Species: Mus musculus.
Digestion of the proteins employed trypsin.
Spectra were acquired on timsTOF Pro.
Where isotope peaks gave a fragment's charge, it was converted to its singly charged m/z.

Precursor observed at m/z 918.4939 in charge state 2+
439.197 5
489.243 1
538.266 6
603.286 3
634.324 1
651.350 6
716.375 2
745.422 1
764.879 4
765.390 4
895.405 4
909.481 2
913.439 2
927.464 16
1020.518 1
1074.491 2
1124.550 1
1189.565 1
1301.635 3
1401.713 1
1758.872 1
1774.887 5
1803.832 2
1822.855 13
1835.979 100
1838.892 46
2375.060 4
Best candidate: KFDQLLAEEKNISSK[hydroxyisobutyryl] [35%]
Peak identities:
ion	m/z
b6	745.42
precursor-H2O²⁺	909.48
y8	1020.52
precursor	1835.98